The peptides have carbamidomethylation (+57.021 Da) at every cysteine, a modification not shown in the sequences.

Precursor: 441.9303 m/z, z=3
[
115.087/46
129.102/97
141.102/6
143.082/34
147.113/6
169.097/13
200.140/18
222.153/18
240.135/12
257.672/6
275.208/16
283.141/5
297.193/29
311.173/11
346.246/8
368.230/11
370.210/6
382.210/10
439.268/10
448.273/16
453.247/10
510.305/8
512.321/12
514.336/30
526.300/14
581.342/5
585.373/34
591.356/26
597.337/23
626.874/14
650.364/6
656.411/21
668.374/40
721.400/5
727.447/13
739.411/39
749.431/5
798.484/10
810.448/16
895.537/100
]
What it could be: {"AASAKPAAAAAPAKK": 0.99}
Modifications: none; Monoisotopic mass: 1322.7670 Da; Error: +1.5 ppm; Bonds covered: 13 of 14; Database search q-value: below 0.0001; Source protein: Histone H1 (TGME49_315570, A0A125YI75); Location: 41-55; Taxon: Toxoplasma gondii; Order not shown by the fragments: S3-A4
Fragment assignments:
115.087: a2
129.102: y1-H2O
141.102: PA-CO internal
143.082: b2
147.113: y1
169.097: PA internal
200.140: AK internal
222.153: y4(2+)
240.135: PAA internal
257.672: y5(2+)
275.208: y2
283.141: b4-H2O
297.193: AKP internal
311.173: PAAA internal
346.246: y3
368.230: AKPA internal
370.210: b9(2+)
382.210: PAAAA internal
448.273: y10(2+)
453.247: PAAAAA internal
512.321: y11(2+)
514.336: y5
526.300: b6
585.373: y6
591.356: y13(2+)
597.337: b7
626.874: y14(2+)
650.364: b8-H2O
656.411: y7
668.374: b8
721.400: b9-H2O
727.447: y8
739.411: b9
798.484: y9
810.448: b10
895.537: y10

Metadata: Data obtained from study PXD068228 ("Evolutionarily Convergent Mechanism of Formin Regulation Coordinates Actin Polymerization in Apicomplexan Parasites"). Taxon: Toxoplasma gondii ME49. Conditions of this sample: strain: ME49; extract: in-gel tryptic digest. Proteins were subjected to digestion with trypsin. MS used: Orbitrap Eclipse.